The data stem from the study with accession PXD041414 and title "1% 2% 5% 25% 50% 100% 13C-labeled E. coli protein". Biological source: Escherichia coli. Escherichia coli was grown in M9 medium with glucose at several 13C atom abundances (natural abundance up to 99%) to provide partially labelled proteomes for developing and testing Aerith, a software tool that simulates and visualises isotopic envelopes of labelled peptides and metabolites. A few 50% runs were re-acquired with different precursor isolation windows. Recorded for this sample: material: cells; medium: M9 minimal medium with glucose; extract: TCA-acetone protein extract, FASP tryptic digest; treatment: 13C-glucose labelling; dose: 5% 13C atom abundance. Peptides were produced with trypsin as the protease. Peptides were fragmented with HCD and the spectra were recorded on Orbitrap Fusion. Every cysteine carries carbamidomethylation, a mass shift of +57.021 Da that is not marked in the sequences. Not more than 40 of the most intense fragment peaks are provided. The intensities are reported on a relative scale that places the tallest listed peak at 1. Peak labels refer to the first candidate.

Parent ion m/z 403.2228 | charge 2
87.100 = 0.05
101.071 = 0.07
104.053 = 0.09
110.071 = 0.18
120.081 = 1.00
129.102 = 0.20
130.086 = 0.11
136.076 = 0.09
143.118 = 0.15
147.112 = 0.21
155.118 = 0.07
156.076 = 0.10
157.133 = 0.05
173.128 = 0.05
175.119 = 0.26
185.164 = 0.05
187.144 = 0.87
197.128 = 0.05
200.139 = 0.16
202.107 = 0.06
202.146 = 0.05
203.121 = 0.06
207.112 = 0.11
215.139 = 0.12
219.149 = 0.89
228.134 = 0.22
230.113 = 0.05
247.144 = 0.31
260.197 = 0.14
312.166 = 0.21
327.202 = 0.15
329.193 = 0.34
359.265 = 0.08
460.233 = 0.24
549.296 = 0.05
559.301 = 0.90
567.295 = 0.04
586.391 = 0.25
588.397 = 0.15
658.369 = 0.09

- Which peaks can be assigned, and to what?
  175.119 is y1 +R, 329.193 is y3 +PG, 460.233 is y4 +M, 559.301 is y5 +V, 658.369 is y6 +V, 247.144 is b2 +FV, 312.166 is y3-17, 219.149 is a2, 104.053 is Imm-M, 120.081 is Imm-F

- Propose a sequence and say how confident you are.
  FVVMPGR
Confidence: confident, 99%

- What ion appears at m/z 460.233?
  The ion observed at m/z 460.233 is y4. It represents the last 4 residues (MPGR), charge 1+.

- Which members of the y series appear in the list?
  y1, y3, y4, y5 and y6.

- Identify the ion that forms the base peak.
  It is Imm-F at m/z 120.081: the immonium ion of phenylalanine.

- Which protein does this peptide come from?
  Glucans biosynthesis protein G (mdoG, P67556), residues 220 to 226.